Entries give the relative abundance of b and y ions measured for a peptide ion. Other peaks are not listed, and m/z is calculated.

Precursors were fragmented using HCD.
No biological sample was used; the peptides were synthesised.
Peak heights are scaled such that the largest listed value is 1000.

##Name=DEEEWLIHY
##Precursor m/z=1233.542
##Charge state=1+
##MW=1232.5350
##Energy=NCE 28
mass/charge | INTENSITY | assignment
----- | ----- | -----
245.08 | 47 | b2
319.14 | 1000 | y2
374.12 | 72 | b3
432.22 | 362 | y3
503.16 | 301 | b4
545.31 | 154 | y4
689.24 | 499 | b5
731.39 | 145 | y5
802.33 | 687 | b6
860.43 | 62 | y6
915.41 | 298 | b7
1052.47 | 395 | b8
1118.52 | 45 | y8

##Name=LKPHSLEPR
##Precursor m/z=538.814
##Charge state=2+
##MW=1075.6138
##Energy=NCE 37
mass/charge | INTENSITY | assignment
----- | ----- | -----
175.12 | 319 | y1
272.17 | 451 | y2
369.70 | 670 | y6(2+)
418.22 | 623 | y7(2+)
482.27 | 55 | y8(2+)
514.30 | 132 | y4
601.33 | 1000 | y5
738.39 | 283 | y6
835.44 | 927 | y7

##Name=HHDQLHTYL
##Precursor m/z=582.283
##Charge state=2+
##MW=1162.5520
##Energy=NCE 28
mass/charge | INTENSITY | assignment
----- | ----- | -----
275.13 | 351 | b2
295.17 | 186 | y2
384.68 | 518 | b6(2+)
435.20 | 1000 | b7(2+)
513.75 | 354 | y8(2+)
516.74 | 222 | b8(2+)
533.27 | 192 | y4
631.29 | 469 | b5
768.35 | 285 | b6
869.40 | 82 | b7
889.44 | 181 | y7
1026.50 | 123 | y8